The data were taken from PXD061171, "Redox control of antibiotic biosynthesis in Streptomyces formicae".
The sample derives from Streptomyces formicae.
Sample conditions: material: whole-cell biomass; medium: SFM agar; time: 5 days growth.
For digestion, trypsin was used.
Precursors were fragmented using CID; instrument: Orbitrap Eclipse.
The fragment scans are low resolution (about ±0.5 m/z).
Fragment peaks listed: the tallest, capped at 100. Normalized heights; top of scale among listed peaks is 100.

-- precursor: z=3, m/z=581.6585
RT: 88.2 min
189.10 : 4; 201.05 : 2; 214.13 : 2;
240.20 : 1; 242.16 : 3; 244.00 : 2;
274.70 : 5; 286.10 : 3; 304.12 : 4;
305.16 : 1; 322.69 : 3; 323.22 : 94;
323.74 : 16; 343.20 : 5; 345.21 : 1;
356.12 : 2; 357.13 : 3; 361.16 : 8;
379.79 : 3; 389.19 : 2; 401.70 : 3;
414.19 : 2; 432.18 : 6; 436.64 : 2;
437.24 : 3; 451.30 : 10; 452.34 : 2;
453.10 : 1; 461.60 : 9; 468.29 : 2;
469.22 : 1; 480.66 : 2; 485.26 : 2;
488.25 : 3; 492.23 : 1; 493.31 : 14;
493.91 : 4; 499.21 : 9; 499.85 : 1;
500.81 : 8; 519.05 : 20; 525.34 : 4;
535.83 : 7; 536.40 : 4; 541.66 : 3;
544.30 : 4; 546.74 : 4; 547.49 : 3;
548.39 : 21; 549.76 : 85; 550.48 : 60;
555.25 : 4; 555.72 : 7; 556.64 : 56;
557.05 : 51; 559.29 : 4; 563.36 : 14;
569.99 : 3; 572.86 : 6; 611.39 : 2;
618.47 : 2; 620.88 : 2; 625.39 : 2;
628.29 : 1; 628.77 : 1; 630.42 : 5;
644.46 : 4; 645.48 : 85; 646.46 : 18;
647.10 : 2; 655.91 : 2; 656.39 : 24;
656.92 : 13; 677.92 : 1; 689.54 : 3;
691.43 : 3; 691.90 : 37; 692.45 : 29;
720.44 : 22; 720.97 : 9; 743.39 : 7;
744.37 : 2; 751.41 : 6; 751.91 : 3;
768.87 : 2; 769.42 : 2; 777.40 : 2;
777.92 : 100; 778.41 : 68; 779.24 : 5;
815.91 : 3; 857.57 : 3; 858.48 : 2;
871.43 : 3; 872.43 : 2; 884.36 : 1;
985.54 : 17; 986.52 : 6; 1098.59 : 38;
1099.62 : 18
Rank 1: (tmtpro)-TLVALAEHTAAGDLG (99%)
Mods: a TMTpro tag on the N-terminus; Chemical formula: C70[13C]7H128N18[15N]2O25; Theoretical neutral mass: 1741.9535 Da; Precursor mass error: +0.1 ppm; Cleavages seen: 7 of 14; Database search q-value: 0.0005; Source protein: Probable cytosol aminopeptidase (pepA, A0A291Q6F0); Species: Streptomyces formicae; Precursor neutral mass: 1741.954 Da; Residues whose order the peaks leave open: T1-V3, L5-T9, L14-G15
Annotation: y(2) = 189.10, y(3)-18 = 286.10, y(3) = 304.12, y(4)-18 = 343.20, y(4) = 361.16, y(5) = 432.18, y(11)-18^2+ or b(2) = 519.05, y(12)^2+ = 563.36, b(9)^2+ = 620.88, b(10)^2+ = 656.39, b(4) = 689.54, b(11)^2+ = 691.90, b(12)^2+ = 720.44, b(13)^2+ = 777.92